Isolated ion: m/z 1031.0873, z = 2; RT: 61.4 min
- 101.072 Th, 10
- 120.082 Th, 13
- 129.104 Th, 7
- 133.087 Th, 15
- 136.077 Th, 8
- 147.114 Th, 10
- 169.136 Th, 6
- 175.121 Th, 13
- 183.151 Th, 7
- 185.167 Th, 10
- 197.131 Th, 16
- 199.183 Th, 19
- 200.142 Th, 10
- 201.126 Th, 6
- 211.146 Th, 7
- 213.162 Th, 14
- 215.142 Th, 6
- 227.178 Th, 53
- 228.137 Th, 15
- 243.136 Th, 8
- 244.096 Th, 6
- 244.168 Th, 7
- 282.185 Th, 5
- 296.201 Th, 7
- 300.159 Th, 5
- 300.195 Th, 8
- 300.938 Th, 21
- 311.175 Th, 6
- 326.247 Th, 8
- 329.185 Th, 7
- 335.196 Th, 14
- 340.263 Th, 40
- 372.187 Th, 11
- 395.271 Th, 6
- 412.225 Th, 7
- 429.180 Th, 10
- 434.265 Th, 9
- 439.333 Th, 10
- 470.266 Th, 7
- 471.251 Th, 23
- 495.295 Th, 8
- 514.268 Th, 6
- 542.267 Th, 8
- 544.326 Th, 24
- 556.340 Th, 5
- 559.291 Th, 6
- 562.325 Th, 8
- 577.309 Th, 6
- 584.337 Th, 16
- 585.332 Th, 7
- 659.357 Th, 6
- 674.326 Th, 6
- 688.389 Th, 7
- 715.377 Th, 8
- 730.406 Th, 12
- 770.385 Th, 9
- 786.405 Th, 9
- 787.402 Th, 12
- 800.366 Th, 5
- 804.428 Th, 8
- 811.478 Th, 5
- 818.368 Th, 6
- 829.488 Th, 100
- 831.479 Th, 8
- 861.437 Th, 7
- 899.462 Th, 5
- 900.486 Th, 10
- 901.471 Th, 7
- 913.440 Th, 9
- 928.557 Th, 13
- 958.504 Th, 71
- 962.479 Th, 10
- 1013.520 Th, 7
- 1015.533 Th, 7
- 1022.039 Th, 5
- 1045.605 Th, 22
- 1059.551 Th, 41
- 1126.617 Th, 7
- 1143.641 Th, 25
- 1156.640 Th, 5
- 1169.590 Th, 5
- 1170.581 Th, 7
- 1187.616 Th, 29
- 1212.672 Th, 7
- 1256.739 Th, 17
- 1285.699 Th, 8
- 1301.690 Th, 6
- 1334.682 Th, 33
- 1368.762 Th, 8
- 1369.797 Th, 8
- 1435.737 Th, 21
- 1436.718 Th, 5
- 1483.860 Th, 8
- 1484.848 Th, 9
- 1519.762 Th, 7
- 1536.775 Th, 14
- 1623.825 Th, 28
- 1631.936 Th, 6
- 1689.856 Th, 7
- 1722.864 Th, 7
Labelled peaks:
y1	147.114
y3	335.196
y4	434.265
y5	562.325
y8	829.488
y9	928.557
y11	1143.641
y12	1256.739
y13	1369.797
y14	1483.860
b2	228.137
b3	329.185
b5	577.309
b7	804.428
y1-18	129.104
y8-18	811.478
y11-17	1126.617
b3-18	311.175
b4-18	412.225
b5-18	559.291
b6-17	674.326
b7-17	787.402
b8-17	900.486
a2	200.142
PGLQV internal	495.295
imm(Q)	101.072
imm(F)	120.082
First choice: LNTTFNLLNTVPGLQVSTK isolated at M+1, strong
PTMs: none
Formula: C92H154N24O29
Share of listed intensity explained: 28%
Neutral mass: 2060.160 Da (M+1 peak)

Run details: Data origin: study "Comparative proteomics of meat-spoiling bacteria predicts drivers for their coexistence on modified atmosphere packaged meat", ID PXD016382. Proteolytic enzyme: trypsin. For these measurements the instrument was Q Exactive HF-X and fragmentation was done by HCD.